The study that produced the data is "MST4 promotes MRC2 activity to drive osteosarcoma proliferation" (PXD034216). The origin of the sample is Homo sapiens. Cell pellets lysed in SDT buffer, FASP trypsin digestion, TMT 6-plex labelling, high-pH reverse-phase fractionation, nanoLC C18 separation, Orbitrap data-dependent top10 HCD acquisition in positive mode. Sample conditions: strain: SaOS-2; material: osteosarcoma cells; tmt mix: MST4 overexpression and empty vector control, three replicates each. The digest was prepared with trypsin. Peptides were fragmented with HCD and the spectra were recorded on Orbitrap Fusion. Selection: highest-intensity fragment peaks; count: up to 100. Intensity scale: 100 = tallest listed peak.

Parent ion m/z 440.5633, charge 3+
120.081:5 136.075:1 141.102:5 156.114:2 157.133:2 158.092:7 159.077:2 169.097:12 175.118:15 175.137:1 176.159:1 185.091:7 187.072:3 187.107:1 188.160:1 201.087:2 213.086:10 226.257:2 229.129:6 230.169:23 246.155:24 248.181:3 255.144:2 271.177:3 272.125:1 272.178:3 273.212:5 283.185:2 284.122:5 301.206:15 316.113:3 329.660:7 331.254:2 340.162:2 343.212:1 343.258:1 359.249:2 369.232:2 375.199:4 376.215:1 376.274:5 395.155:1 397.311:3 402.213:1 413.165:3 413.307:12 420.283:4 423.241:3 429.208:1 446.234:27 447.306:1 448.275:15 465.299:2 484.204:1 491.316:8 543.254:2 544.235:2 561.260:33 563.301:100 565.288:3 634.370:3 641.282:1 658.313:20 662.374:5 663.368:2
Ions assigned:
y1	175.118
y2	246.155
y3	375.199
y4	446.234
y5	561.260
y6	658.313
y6^2+	329.660
b1	301.206
b2	448.275
b3	563.301
b4	662.374
y1-NH3	158.092
y2-NH3	229.129
y4-NH3	429.208
y5-H2O	543.254
y5-NH3	544.235
y5-H2O^2+	272.125
y6-NH3	641.282
a1	273.212
a2	420.283
a4	634.370
int. DA-CO	159.077
int. PD-CO	185.091
int. DA	187.072
int. AE	201.087
int. PD	213.086
int. PDA	284.122
int. DAE	316.113
int. PDAE	413.165
int. PDAEA	484.204
imm F	120.081
cleaved tag	230.169
Best hit: (+229.16)-AFDVPDAEAR
Estimated probability: 99%
Mods: a TMT 6/10/11-plex tag on the N-terminus
Bond coverage: 9 of 9
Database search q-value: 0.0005
Taxon: Homo sapiens
Order taken from the database: none